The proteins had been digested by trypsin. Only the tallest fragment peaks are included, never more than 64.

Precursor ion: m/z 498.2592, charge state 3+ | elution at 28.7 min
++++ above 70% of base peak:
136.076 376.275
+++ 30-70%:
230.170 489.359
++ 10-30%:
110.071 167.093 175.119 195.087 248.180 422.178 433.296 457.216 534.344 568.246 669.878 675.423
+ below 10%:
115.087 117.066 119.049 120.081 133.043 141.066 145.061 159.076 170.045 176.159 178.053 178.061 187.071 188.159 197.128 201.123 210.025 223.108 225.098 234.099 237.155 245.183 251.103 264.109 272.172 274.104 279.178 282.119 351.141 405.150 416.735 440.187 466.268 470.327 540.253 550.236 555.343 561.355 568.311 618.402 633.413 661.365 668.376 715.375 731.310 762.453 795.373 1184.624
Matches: {"GHSSAQYSGEIK[TMT6plex]": "99%"}
PTMs: a TMT 6/10/11-plex tag on K12 | Precursor mass error: +2.5 ppm | Cleavages seen: 9 of 11 | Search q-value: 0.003 | Precursor neutral mass: 1491.756 Da
Peaks accounted for: 110.071 (imm H); 117.066 (SG-CO internal); 136.076 (imm Y); 141.066 (SA-H2O internal); 145.061 (SG internal); 159.076 (SA internal); 167.093 (a2+); 187.071 (GE internal); 195.087 (b2+); 223.108 (YS-CO internal); 225.098 (HS internal); 230.170 (whole tag); 245.183 (y2++); 251.103 (YS internal); 264.109 (b3-H2O+); 274.104 (SGE internal); 282.119 (b3+); 351.141 (b4-H2O+); 376.275 (y1+); 422.178 (b5-H2O+); 440.187 (b5+); 489.359 (y2+); 540.253 (a6+); 550.236 (b6-H2O+); 568.246 (b6+); 618.402 (y3+); 675.423 (y4+); 731.310 (b7+); 762.453 (y5+)